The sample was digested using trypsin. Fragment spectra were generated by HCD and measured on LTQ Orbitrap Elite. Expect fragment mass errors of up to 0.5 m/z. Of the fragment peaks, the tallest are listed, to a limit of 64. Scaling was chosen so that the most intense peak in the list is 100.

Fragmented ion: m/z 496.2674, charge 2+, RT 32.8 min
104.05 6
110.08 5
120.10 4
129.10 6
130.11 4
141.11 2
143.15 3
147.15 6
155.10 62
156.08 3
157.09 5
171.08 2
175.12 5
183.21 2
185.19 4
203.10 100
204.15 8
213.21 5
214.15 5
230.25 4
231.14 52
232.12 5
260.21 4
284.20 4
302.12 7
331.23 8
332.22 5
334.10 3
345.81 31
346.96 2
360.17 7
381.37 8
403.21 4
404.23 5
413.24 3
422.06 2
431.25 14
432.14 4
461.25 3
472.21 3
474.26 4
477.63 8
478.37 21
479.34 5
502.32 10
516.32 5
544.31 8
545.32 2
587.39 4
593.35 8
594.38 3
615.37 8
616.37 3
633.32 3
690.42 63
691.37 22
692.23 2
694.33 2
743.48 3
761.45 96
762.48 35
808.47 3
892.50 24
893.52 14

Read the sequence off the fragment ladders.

Taking the precursor at m/z 496.2674 with its charge of 2+, we get a neutral mass of 990.520 Da.

From the C-terminus, the y series, with water plus one proton (19.018) as its origin:
y1 147.15: +128.13 = K/Q
y2 260.21: +113.06 = L/I
y3 331.23: +71.02 = A
y4 478.37: +147.14 = F
y5 593.35: +114.98 = D
y6 690.42: +97.07 = P
y7 761.45: +71.03 = A
y8 892.50: +131.05 = M
Last y ion to whole peptide (MH+): 99.03 = V

b series, N-terminal residue first, counted from a proton (1.007):
b2 231.14: +230.13 = a mass that would fit D + D, or E + T, or M + V
b3 302.12: +70.98 = A

The matched peptide is VMAPDFALK, calculated mass 990.521 Da. Note that the steps do not separate L from I or K from Q.

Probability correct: 0.99
Annotated peaks:
104.05 imm. M
120.10 imm. F
129.10 y1-H2O+
147.15 y1+
203.10 a2+
213.21 b2-H2O+
231.14 b2+
260.21 y2+
284.20 b3-H2O+
302.12 b3+
331.23 y3+
345.81 y6++
478.37 y4+
479.34 y4+ isotope
593.35 y5+
594.38 y5+ isotope
633.32 a6+
690.42 y6+
691.37 y6+ isotope
743.48 y7-H2O+
761.45 y7+
762.48 y7+ isotope
892.50 y8+
893.52 y8+ isotope